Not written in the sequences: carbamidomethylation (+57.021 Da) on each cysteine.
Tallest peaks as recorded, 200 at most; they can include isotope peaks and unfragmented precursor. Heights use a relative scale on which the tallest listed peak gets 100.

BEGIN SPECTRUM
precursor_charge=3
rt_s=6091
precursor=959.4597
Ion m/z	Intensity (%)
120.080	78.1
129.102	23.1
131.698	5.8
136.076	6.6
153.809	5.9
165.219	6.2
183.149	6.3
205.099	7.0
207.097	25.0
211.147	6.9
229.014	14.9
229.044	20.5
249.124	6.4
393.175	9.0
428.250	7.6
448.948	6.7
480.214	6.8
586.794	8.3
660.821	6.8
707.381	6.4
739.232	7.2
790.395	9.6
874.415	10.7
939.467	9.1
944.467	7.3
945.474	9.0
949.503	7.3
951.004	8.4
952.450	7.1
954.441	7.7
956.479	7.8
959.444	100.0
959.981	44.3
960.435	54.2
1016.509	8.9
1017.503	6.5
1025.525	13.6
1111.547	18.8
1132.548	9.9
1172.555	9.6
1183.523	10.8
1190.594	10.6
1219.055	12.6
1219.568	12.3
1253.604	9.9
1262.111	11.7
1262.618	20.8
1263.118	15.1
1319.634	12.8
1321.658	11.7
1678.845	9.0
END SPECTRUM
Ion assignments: y2 +TS (207.097), b4 (428.250), b8 (874.415), b11 +LQG (1172.555), b11++ (586.794), b12 +F (1319.634), b15 +LVF (1678.845), b18++ +HSF (1025.525), b25++ (1262.111), y4-H2O (393.175), y5-H2O (480.214), b18-H2O++ (1016.509), b25-NH3++ (1253.604), internal GF (205.099), internal FT (249.124), immonium F (120.080), b25++ M+1 (1262.618), b25++ M+2 (1263.118)
Peptide matches: {"KLADQCTGLQGFLVFHSFGGGTGSGFTS": "high, 90%"}
Calculated monoisotopic mass: 2875.3599 Da | Mass error: -0.9 ppm | Intensity explained: 36% | Cleavages seen: 8 of 27

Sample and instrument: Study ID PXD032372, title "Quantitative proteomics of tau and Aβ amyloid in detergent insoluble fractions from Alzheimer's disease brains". Origin (species): Homo sapiens. Sample conditions: material: frontal cortex; clinical group: Alzheimer's disease. Peptides were generated by digestion with Lys-N. The instrument in this experiment was Orbitrap Eclipse; ions were fragmented by HCD.